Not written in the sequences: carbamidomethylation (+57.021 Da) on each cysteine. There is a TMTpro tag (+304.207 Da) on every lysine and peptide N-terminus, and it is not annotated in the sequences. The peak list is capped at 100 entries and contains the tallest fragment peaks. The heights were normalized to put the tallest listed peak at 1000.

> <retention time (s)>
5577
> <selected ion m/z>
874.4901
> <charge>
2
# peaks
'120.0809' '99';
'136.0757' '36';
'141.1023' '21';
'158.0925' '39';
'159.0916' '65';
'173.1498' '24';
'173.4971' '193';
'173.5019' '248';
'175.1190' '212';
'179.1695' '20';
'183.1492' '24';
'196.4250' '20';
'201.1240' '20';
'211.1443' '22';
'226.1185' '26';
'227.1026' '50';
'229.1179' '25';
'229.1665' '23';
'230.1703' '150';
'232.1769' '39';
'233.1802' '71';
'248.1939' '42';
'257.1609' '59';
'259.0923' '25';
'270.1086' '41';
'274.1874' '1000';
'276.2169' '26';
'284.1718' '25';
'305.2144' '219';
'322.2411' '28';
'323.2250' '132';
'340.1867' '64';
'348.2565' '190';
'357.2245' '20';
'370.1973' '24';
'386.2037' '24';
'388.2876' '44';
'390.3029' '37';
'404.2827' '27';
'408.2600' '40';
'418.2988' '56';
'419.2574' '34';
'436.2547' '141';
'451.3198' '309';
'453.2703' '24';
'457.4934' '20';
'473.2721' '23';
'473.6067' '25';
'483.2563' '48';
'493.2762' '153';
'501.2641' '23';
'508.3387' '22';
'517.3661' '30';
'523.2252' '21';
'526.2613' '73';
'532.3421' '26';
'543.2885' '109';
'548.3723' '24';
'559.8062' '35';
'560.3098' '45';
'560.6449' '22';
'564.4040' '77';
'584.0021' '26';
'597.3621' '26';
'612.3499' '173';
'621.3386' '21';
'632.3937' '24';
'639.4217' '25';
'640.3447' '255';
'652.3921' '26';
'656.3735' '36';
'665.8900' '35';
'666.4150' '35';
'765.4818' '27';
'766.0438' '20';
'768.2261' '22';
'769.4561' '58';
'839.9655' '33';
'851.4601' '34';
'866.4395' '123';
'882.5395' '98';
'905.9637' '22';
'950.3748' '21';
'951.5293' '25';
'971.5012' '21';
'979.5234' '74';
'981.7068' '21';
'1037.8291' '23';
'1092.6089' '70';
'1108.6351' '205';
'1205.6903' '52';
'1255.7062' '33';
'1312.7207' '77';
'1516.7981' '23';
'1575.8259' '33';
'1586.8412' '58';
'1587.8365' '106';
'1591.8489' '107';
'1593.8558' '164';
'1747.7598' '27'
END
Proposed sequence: MGFPEIILPGDVR - 99%
Molecular formula: C74[13C]7H131N17[15N]2O21S | Bonds covered: 9 of 12 | Neutral mass: 1746.966 Da | Stretches of unproven order: P4-E5, P9-D11
Explained peaks:
| m/z | ion |
|---|---|
| 120.0809 | imm F |
| 158.0925 | y1-NH3+ |
| 175.1190 | y1+ |
| 183.1492 | internal-LP-CO |
| 211.1443 | internal-LP |
| 227.1026 | internal-PE |
| 257.1609 | y2-NH3+ |
| 270.1086 | internal-PGD |
| 274.1874 | y2+ |
| 305.2144 | cleaved tag |
| 340.1867 | internal-PEI |
| 408.2600 | a1+ |
| 436.2547 | b1+ |
| 453.2703 | internal-PEII |
| 493.2762 | b2+ |
| 526.2613 | y5-NH3+ |
| 543.2885 | y5+ |
| 612.3499 | a3+ |
| 640.3447 | b3+ |
| 656.3735 | y6+ |
| 769.4561 | y7+ |
| 866.4395 | b5+ |
| 882.5395 | y8+ |
| 951.5293 | a6+ |
| 979.5234 | b6+ |
| 1092.6089 | b7+ |
| 1108.6351 | y10+ |
| 1205.6903 | b8+ |
| 1255.7062 | y11+ |
| 1312.7207 | y12+ |

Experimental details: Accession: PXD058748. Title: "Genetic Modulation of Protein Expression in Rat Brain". Sampled organism(s): Rattus norvegicus. Sample conditions: material: whole brain. Proteins were digested with trypsin. Precursors were fragmented using HCD; instrument: Orbitrap Fusion.